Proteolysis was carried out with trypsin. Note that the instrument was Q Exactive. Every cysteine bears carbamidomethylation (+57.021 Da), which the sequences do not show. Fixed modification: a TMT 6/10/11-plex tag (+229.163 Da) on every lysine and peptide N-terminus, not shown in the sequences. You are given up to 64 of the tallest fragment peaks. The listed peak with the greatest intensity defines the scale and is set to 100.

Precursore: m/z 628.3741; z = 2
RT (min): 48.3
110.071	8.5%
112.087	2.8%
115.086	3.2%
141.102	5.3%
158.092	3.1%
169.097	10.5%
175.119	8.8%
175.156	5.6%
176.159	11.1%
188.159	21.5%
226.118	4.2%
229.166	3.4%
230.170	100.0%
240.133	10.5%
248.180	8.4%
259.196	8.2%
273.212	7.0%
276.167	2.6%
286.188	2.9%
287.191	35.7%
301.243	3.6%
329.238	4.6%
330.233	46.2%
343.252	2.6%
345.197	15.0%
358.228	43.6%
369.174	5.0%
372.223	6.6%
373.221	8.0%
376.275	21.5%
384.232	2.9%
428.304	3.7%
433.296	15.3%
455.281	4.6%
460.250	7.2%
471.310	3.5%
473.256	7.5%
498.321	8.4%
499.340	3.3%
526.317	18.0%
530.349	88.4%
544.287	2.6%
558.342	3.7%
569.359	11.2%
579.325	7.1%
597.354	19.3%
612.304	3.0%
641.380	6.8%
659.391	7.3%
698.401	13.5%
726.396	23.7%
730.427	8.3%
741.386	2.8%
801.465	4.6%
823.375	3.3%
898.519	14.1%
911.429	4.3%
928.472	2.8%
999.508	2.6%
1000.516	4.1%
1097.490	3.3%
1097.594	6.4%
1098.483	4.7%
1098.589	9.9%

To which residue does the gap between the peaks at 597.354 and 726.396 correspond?
The gap is 129.042, which matches glutamate (E), residue mass 129.043.

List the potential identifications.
{"GAPAAEPGK": "high"}

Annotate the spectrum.
mz,ion
230.170,intact tag
530.349,y3
330.233,a2
358.228,b2
287.191,b1
726.396,b6
376.275,y1
597.354,b5
526.317,b4
433.296,y2
898.519,y7
698.401,a6
569.359,a5
169.097,internal-AP
240.133,internal-APA
498.321,a4
730.427,y5
259.196,a1
659.391,y4
641.380,y4-H2O
141.102,internal-AP-CO
369.174,internal-PAAE
455.281,b3
801.465,y6

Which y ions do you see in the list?
y1, y2, y3, y4, y5, y6 and y7.